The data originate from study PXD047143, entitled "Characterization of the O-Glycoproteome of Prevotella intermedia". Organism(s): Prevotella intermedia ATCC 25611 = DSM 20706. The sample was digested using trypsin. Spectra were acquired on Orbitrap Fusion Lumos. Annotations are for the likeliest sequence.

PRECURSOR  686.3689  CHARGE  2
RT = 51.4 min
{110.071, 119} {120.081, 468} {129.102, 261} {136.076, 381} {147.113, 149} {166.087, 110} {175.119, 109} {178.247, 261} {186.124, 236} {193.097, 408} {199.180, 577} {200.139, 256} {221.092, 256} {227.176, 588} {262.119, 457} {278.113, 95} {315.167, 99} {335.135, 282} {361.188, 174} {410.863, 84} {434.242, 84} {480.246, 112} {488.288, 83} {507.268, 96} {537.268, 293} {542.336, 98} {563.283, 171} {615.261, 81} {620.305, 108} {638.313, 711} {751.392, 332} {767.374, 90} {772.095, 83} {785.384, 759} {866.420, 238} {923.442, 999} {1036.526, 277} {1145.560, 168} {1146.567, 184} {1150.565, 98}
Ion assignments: 166.09 y(1) +F; 480.25 y(4) +KEG; 537.27 y(5) +G; 638.31 y(6) +T; 785.38 y(7) +F; 1145.56 y(10) +FNV; 227.18 b(2) +LL; 488.29 b(4) +FN; 620.31 y(6)-H2O; 767.37 y(7)-H2O; 199.18 a(2); 315.17 int. GKE; 361.19 int. FNV; 434.24 int. FTGK; 120.08 imm F; 1146.57 y(10)+i
Best hit: LLFNVFTGKEGF (very high, 99%)
Matched intensity: 44%; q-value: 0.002; Termini: one end was not made by the enzyme